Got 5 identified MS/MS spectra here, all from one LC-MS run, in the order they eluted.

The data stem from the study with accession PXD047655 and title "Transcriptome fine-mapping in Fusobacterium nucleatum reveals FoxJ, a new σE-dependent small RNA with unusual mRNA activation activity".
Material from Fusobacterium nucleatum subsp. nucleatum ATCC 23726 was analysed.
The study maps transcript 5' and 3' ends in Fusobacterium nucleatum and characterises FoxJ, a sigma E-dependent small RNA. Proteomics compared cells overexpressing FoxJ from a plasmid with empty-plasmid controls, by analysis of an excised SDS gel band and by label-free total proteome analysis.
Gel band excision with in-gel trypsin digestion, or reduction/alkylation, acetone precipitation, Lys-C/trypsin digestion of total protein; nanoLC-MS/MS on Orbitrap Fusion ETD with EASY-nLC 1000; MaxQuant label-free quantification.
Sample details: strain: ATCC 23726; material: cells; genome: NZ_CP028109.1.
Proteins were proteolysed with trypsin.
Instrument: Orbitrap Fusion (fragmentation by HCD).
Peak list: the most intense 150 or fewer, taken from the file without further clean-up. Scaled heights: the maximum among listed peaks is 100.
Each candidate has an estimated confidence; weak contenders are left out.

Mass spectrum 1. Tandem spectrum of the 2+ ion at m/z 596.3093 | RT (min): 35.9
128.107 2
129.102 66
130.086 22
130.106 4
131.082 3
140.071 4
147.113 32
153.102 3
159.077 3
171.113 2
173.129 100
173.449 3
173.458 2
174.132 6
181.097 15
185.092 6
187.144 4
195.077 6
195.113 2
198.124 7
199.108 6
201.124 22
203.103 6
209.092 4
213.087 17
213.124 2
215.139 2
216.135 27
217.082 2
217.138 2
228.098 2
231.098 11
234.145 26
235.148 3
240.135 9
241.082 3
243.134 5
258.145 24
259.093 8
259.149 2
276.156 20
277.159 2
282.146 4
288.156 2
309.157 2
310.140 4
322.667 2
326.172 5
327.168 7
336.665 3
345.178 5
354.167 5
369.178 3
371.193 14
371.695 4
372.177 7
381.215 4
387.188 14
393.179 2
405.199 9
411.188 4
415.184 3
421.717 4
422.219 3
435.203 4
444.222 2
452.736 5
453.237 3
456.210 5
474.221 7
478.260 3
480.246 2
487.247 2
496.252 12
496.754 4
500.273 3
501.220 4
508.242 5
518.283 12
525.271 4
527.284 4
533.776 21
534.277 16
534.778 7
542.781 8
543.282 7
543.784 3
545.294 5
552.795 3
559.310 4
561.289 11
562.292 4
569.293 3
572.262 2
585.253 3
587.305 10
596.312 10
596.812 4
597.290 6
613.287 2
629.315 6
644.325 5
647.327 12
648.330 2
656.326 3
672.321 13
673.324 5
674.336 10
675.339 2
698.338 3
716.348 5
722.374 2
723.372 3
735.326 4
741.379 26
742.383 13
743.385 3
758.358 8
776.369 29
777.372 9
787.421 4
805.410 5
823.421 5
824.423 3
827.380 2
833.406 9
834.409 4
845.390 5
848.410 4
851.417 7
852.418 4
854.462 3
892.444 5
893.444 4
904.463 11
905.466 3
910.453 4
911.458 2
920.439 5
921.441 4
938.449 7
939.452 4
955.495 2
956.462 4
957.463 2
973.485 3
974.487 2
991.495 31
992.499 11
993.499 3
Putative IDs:
  SLSKEEIEEK, probability 99%
Elemental formula: C50H86N12O21 | Calculated mass: 1190.6030 Da | Neutral mass: 1190.604 Da
Identified fragments: 173.129: a2, 129.102: y1-H2O, 147.113: y1, 991.495: y8, 776.369: y6, 216.135: internal SK, 258.145: y2-H2O, 201.124: b2, 130.086: y1-NH3, 276.156: y2, 387.188: y3-H2O, 647.327: y5, 518.283: y4, 496.252: y8^2, 231.098: internal EE-CO, 992.499: y8 iso1, 904.463: y7, 596.312: precursor^2, 674.336: b6, 587.305: precursor-H2O^2, 405.199: y3, 777.372: y6 iso1, 259.093: internal EE, 758.358: y6-H2O, 372.177: internal EEI, 474.221: internal SKEE, 198.124: internal SK-H2O, 327.168: internal SKE-H2O, 629.315: y5-H2O, 174.132: a2 iso1, 545.294: b5, 452.736: y7^2, 354.167: internal EEI-H2O, 243.134: internal EI, 345.178: internal SKE, 596.812: precursor^2 iso1, 527.284: b5-H2O, 501.220: internal EEIE, 496.754: y8^2 iso1, 130.106: y1-H2O iso1, 787.421: b7, 552.795: y9^2, 500.273: y4-H2O, 973.485: y8-H2O, 656.326: b6-H2O, 993.499: y8 iso2, 453.237: y7^2 iso1, 905.466: y7 iso1, 241.082: internal EE-H2O, 288.156: b3, 487.247: y8-H2O^2, 648.330: y5 iso1, 217.138: internal SK iso1, 215.139: internal EI-CO, 444.222: y7-NH3^2, 259.149: y2-H2O iso1, 277.159: y2 iso1, 974.487: y8-H2O iso1, 675.339: b6 iso1

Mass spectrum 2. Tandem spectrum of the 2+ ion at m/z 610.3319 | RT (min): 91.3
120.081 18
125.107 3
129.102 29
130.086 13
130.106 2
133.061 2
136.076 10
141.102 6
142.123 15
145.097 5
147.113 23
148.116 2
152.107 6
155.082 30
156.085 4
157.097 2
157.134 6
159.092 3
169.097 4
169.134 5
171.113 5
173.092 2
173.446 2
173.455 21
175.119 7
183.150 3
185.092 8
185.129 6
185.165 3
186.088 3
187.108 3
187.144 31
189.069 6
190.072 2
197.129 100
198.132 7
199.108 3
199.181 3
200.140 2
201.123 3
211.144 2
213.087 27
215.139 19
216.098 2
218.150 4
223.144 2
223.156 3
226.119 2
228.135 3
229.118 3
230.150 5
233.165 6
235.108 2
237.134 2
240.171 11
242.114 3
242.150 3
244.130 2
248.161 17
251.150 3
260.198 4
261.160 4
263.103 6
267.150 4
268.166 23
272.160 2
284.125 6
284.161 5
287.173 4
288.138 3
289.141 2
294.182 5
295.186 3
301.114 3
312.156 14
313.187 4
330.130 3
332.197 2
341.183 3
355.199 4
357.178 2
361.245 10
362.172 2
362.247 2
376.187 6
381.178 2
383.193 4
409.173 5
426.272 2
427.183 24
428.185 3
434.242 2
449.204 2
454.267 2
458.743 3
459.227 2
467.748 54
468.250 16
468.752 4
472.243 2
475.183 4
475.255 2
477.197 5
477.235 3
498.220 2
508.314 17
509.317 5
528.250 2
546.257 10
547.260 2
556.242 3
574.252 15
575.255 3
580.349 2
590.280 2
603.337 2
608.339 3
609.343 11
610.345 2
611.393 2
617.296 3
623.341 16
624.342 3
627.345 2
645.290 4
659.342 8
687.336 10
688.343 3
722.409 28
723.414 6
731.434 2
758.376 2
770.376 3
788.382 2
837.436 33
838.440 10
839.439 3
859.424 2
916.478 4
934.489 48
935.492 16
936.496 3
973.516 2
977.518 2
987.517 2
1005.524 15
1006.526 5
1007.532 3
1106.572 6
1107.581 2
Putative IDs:
  LTAPDVDFLTK, probability 99%
Elemental formula: C56H90N12O18 | Calculated mass: 1218.6496 Da | Neutral mass: 1218.649 Da
Identified fragments: 197.129: b2-H2O, 467.748: y8^2, 934.489: y8, 837.436: y7, 187.144: a2, 155.082: internal TA-H2O, 129.102: y1-H2O, 722.409: y6, 213.087: internal PD, 427.183: internal PDVD, 147.113: y1, 268.166: b3-H2O, 215.139: b2, 120.081: imm. F, 248.161: y2, 508.314: y4, 623.341: y5, 935.492: y8 iso1, 468.250: y8^2 iso1, 1005.524: y9, 574.252: internal PDVDF, 312.156: internal PDV, 130.086: y1-NH3, 361.245: y3, 687.336: internal PDVDFL, 838.440: y7 iso1, 185.092: internal PD-CO, 198.132: b2-H2O iso1, 723.414: y6 iso1, 263.103: internal DF, 141.102: internal AP-CO, 376.187: internal DFL, 1106.572: y10, 233.165: internal FL-CO, 284.125: internal APD, 509.317: y4 iso1, 230.150: y2-H2O, 145.097: internal TA-CO, 477.197: internal DVDF, 1006.526: y9 iso1, 468.752: y8^2 iso2, 169.097: internal AP, 916.478: y8-H2O, 261.160: internal FL, 383.193: internal APDV, 156.085: internal TA-H2O iso1, 428.185: internal PDVD iso1, 575.255: internal PDVDF iso1, 458.743: y8-H2O^2, 624.342: y5 iso1, 839.439: y7 iso2, 477.235: internal DFLT, 1007.532: y9 iso2, 330.130: internal DVD, 936.496: y8 iso2, 688.343: internal PDVDFL iso1, 173.092: internal TA, 362.172: internal VDF, 148.116: y1 iso1, 130.106: y1-H2O iso1, 235.108: internal DF-CO, 987.517: y9-H2O, 859.424: b8, 475.255: internal VDFL, 362.247: y3 iso1, 1107.581: y10 iso1

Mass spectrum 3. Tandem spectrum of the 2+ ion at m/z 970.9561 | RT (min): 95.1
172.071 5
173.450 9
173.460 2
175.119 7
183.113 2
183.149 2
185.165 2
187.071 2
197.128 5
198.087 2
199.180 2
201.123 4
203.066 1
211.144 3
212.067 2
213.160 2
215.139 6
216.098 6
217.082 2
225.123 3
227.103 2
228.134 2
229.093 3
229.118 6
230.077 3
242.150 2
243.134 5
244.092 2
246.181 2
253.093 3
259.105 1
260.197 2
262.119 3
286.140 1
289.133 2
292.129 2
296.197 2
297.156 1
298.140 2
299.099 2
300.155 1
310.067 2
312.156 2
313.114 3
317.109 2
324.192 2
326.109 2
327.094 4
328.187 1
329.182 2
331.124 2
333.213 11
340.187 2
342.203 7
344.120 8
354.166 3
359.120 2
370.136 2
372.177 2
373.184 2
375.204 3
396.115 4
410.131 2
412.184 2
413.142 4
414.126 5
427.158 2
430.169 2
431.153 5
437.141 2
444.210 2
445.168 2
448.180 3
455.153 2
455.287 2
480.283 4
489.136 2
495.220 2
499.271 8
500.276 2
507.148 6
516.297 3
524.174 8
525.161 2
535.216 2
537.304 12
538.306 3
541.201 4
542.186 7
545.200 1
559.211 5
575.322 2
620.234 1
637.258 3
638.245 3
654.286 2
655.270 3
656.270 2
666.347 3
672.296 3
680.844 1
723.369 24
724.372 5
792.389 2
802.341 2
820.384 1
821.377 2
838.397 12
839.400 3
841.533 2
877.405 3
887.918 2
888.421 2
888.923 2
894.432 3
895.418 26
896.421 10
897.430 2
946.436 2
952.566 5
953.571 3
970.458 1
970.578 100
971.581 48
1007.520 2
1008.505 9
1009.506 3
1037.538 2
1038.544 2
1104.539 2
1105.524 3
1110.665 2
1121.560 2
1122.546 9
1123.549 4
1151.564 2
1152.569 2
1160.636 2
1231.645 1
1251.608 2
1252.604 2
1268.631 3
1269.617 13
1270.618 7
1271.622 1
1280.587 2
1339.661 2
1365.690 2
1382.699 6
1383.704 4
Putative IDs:
  NGGDSQIFNLGNGEGFSVK picked at isotope +1, probability 90%
Elemental formula: C83H126N24O30 | Calculated mass: 1938.9072 Da | Neutral mass: 1939.898 Da (M+1 peak)
Identified fragments: 723.369: y7, 537.304: y5, 333.213: y3, 344.120: b4, 542.186: b6-NH3, 724.372: y7 iso1, 414.126: b5-NH3, 172.071: b2, 559.211: b6, 431.153: b5, 327.094: b4-NH3, 541.201: b6-H2O, 413.142: b5-H2O, 480.283: y4, 877.405: y9-NH3, 666.347: y6, 655.270: b7-NH3, 1268.631: y12, 230.077: internal GGD, 538.306: y5 iso1, 229.093: b3, 894.432: y9, 672.296: b7, 313.114: internal DSQ-H2O, 375.204: internal IFN, 246.181: y2, 1121.560: y11, 1252.604: y12-NH3 iso1, 1007.520: y10, 331.124: internal DSQ, 326.109: b4-H2O, 317.109: internal GGDS, 244.092: internal GEG, 329.182: internal SQI, 654.286: b7-H2O, 1251.608: y12-NH3, 292.129: internal GFS, 212.067: b3-NH3, 656.270: b7-NH3 iso1, 1104.539: y11-NH3, 802.341: b8-NH3, 444.210: internal DSQI, 970.458: precursor^2, 820.384: y8-NH3

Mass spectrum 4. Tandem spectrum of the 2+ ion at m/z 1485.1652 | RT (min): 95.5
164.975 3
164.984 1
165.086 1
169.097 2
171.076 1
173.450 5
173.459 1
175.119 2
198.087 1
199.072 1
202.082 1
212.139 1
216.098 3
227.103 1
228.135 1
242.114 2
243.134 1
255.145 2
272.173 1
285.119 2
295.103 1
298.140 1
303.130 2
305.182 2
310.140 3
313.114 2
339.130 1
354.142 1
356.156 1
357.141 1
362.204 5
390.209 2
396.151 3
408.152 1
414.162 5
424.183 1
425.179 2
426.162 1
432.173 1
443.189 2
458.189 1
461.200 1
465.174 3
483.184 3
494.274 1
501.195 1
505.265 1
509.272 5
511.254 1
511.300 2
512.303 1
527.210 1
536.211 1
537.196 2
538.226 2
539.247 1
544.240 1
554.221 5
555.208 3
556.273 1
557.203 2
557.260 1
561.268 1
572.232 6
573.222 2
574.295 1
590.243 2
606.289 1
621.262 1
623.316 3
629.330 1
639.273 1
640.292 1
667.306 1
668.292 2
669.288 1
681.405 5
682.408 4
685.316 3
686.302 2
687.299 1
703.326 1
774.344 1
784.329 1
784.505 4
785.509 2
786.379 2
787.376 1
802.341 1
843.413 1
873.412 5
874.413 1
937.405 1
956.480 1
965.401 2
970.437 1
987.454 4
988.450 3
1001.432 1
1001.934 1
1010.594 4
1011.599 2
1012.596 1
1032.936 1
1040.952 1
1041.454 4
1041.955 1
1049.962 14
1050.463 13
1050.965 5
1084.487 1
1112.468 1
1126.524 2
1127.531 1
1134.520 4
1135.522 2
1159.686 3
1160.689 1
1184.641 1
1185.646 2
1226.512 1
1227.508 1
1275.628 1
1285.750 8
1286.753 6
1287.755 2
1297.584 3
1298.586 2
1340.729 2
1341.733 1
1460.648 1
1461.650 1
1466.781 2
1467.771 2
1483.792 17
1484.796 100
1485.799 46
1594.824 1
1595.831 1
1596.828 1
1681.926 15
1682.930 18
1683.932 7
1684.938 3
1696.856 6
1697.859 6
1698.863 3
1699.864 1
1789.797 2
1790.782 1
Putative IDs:
  ESNTSALPAPPDGGNTYYFNSYNFGGTK, probability 99%
Elemental formula: C132H185N33O46 | Calculated mass: 2968.3151 Da | Neutral mass: 2968.316 Da
Identified fragments: 1049.962: y19^2, 1050.463: y19^2 iso1, 572.232: b6-H2O, 1050.965: y19^2 iso2, 509.272: y5, 362.204: y4, 873.412: y8, 414.162: b4-H2O, 1041.454: y19-NH3^2, 987.454: y9, 1134.520: y10, 1297.584: y11, 623.316: y6, 310.140: internal PPD, 216.098: internal GGT, 685.316: b7-H2O, 988.450: y9 iso1, 590.243: b6, 1135.522: y10 iso1, 686.302: b7-NH3, 303.130: a3, 1298.586: y11 iso1, 786.379: y7, 305.182: y3, 313.114: b3-H2O, 425.179: internal YFN, 538.226: internal PPDGGN, 1789.797: y16, 1461.650: y12 iso1, 501.195: b5-H2O, 432.173: b4, 703.326: b7, 1041.955: y19-NH3^2 iso1, 199.072: b2-H2O, 1460.648: y12, 198.087: internal GGT-H2O, 1040.952: y19-H2O^2, 1001.432: y18^2, 687.299: b7-NH3 iso1, 1001.934: y18^2 iso1, 787.376: y7 iso1, 874.413: y8 iso1, 424.183: internal PPDGG, 606.289: y6-NH3

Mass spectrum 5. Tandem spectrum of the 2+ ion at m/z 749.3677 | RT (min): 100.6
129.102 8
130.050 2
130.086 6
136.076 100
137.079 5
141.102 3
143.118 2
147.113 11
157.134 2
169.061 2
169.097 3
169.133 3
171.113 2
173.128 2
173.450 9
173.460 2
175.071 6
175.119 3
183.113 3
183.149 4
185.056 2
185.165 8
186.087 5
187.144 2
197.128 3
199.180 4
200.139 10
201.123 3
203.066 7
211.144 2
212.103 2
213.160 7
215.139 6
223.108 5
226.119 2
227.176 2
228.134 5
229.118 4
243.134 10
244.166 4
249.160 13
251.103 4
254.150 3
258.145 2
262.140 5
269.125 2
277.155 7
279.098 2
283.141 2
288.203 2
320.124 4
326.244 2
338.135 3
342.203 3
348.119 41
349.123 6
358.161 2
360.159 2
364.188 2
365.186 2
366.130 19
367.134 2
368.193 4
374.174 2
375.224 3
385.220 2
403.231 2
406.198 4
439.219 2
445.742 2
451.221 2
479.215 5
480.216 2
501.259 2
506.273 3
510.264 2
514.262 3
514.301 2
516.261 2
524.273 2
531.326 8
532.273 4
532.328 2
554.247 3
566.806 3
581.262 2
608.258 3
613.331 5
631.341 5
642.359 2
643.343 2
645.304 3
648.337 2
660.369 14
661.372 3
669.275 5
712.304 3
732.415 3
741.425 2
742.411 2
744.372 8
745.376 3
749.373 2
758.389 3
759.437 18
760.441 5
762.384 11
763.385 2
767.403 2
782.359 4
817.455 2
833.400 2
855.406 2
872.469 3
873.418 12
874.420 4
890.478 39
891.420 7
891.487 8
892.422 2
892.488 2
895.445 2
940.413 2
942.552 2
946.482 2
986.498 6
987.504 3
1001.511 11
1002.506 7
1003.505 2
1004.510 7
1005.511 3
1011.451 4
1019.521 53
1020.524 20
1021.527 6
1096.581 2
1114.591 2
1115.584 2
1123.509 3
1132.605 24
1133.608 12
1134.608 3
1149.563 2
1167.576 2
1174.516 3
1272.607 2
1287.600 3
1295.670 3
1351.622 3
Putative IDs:
  DSYLEMVERLDK, probability 99%
Elemental formula: C64H104N16O23S | Calculated mass: 1496.7181 Da | Neutral mass: 1496.721 Da
Identified fragments: 136.076: imm. Y, 1019.521: y8, 348.119: b3-H2O, 890.478: y7, 1132.605: y9, 1020.524: y8 iso1, 366.130: b3, 759.437: y6, 660.369: y5, 249.160: internal YL-CO, 1133.608: y9 iso1, 1001.511: y8-H2O, 147.113: y1, 243.134: internal LE, 531.326: y4, 129.102: y1-H2O, 891.487: y7 iso1, 277.155: internal YL, 203.066: b2, 1002.506: y8-H2O iso1, 175.071: a2, 215.139: internal LE-CO, 130.086: y1-NH3, 349.123: b3-H2O iso1, 1021.527: y8 iso2, 760.441: y6 iso1, 137.079: imm. Y iso1, 479.215: b4, 262.140: y2, 223.108: internal SY-CO, 229.118: internal VE, 251.103: internal SY, 406.198: internal YLE, 608.258: b5, 566.806: y9^2, 338.135: a3, 375.224: y3, 1295.670: y10, 1134.608: y9 iso2, 201.123: internal VE-CO, 872.469: y7-H2O, 661.372: y5 iso1, 1351.622: b11, 514.262: internal ERLD, 1123.509: b9, 385.220: internal VER, 648.337: y10^2, 185.056: b2-H2O, 1003.505: y8-H2O iso2, 510.264: y8^2, 367.134: b3 iso1, 642.359: y5-H2O, 516.261: internal MVER, 892.488: y7 iso2, 1115.584: y9-NH3, 643.343: y5-NH3, 501.259: y8-H2O^2, 532.328: y4 iso1, 360.159: internal EMV, 742.411: y6-NH3, 1114.591: y9-H2O, 749.373: precursor^2, 451.221: a4, 364.188: internal SYL, 741.425: y6-H2O, 374.174: internal LEM, 480.216: b4 iso1, 514.301: y4-NH3, 445.742: y7^2